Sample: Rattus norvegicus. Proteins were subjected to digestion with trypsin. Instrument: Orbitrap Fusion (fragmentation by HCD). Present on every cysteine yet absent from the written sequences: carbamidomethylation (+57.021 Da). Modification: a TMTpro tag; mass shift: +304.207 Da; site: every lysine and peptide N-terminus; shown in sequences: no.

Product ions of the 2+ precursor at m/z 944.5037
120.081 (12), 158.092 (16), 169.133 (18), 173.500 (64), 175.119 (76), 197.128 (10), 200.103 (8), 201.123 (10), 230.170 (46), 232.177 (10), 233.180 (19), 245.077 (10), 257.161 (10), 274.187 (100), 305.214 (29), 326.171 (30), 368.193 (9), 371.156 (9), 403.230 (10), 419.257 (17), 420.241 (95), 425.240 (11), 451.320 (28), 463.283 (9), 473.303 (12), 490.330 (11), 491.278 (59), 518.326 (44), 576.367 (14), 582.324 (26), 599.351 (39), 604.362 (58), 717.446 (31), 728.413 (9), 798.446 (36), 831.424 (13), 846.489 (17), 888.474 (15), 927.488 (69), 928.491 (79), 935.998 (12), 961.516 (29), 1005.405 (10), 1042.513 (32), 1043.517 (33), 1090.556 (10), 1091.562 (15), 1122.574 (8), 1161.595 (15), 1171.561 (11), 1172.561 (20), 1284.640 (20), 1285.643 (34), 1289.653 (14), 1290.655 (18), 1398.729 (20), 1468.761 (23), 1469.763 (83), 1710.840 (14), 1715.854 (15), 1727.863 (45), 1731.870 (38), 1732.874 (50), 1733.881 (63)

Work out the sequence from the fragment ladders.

The neutral mass is 1886.993 Da for the 2+ precursor at m/z 944.5037.

y series | from C-terminus | start H2O + H+ (19.018):
y1 175.119: +156.101 = R
y2 274.187: +99.068 = V
y3 403.230: +129.043 = E
y5 599.351: +196.121 = a gap that fits P + V (order open)
y7 798.446: +199.095 = a gap that fits A + Q (order open)
y8 927.488: +129.042 = E
y9 1042.513: +115.025 = D
y10 1171.561: +129.048 = E
y11 1284.640: +113.079 = L/I
y13 1468.761: +184.121 = a gap that fits A + L/I (order open)
From the last y ion up to MH+: 419.24 = D with the terminal +304.21

b-ion ladder, read starting at the N-terminus, from a single proton (1.007):
b1 420.241: +419.234 = D with the terminal +304.21
b2 491.278: +71.037 = A
b3 604.362: +113.084 = L/I
b4 717.446: +113.084 = L/I
b5 846.489: +129.043 = E
b6 961.516: +115.027 = D
b7 1090.556: +129.040 = E
b8 1161.595: +71.039 = A
b9 1289.653: +128.058 = Q

Putting the steps together: DALLEDEAQ{196.121}EVR. This is not a full sequence. Each L may be isoleucine.

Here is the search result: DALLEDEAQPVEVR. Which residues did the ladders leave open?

196.121: PV, 196.121 by calculation
Its calculated mass is 1886.991 Da, and the precursor gives 1886.993.

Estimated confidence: 0.99
Peak identities:
y2 274.187
b1 420.241
y8 M+1 928.491
y1 175.119
y8 927.488
b2 491.278
b3 604.362
y5 599.351
y7 798.446
y9 M+1 1043.517
y9 1042.513
b4 717.446
internal-PVE 326.171
tag ion 305.214
b6 961.516
y5-17 582.324
y13 1468.761
y11 1284.640
internal-PV-28 169.133
b9 M+1 1290.655
b5 846.489
y1-17 158.092
b8 1161.595
a3 576.367
b9 1289.653
internal-PVEV 425.240
y10 1171.561
y2-17 257.161
b7 1090.556
internal-PV 197.128
internal-ED 245.077
y3 403.230
a2 463.283
internal-AQ 200.103